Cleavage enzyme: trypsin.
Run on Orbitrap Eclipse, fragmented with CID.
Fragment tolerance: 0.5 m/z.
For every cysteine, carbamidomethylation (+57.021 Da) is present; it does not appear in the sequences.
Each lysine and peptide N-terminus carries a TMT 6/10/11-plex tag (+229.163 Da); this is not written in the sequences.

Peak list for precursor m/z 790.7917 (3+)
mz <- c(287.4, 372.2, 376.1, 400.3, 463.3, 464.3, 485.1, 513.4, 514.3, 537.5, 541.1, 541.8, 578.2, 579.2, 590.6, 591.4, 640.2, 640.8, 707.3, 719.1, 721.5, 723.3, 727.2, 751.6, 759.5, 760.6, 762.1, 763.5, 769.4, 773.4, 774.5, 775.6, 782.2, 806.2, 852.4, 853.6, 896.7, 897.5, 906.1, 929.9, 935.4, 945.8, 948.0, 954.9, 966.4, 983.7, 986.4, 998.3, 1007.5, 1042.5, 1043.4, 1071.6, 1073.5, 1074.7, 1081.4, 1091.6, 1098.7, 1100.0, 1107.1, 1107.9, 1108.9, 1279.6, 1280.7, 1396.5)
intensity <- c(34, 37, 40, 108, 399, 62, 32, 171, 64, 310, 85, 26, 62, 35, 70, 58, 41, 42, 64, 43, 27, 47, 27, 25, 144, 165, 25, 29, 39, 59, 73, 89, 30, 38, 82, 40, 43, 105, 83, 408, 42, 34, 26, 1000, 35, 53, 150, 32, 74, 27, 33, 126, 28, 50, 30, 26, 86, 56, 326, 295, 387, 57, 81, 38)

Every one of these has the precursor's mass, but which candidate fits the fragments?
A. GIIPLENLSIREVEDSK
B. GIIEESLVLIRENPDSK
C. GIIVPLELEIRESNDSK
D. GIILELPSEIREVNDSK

Candidate A: GIIPLENLSIREVEDSK.

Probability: 99%
Peak identities:
| m/z | ion |
|---|---|
| 372.2 | a2 |
| 400.3 | b2 |
| 463.3 | y2 |
| 464.3 | y2+i |
| 513.4 | b3 |
| 514.3 | b3+i |
| 707.3 | y4 |
| 852.4 | b6 |
| 853.6 | b6+i |
| 897.5 | b14^2 |
| 929.9 | y14^2 |
| 935.4 | y6 |
| 954.9 | b15^2 |
| 986.4 | y15^2 |
| 998.3 | b16^2 |
| 1042.5 | y16^2 |
| 1073.5 | y7-18 |
| 1091.6 | y7 |
| 1279.6 | b10 |